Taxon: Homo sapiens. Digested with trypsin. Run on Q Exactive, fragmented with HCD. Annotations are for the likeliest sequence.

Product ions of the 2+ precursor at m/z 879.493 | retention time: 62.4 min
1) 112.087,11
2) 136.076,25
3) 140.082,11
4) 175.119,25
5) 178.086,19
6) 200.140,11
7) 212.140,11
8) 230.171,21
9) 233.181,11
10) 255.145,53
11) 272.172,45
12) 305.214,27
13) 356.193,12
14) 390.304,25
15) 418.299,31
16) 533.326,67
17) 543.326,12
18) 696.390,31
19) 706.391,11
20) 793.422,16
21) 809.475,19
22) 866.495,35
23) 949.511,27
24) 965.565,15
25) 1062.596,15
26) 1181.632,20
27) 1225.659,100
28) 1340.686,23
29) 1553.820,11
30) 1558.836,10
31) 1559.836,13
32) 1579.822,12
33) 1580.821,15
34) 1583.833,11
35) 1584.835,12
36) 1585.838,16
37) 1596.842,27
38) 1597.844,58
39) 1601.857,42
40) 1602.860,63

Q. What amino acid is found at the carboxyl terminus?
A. R, that is, arginine.

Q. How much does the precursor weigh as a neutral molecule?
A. With 1.00728 as the proton mass, (m/z − 1.00728) × 2 = 1756.971 Da.

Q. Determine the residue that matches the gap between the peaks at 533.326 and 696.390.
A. Gap of 163.064 observed, consistent with residue mass 163.063 for tyrosine (Y).

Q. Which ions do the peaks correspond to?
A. 175.12 is y1, 272.17 is y2, 543.33 is y5, 706.39 is y6, 793.42 is y7, 949.51 is y9, 1062.60 is y10, 1225.66 is y11, 1340.69 is y12, 418.30 is b1, 533.33 is b2, 696.39 is b3, 809.48 is b4, 866.50 is b5, 965.57 is b6, 255.15 is y2-NH3, 356.19 is y3-NH3, 390.30 is a1, 112.09 is Imm-R-NH3, 136.08 is Imm-Y, 305.21 is tag ion

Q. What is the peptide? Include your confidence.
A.
* (tmtpro)-LDYLGVSYGLTPR, probability 0.99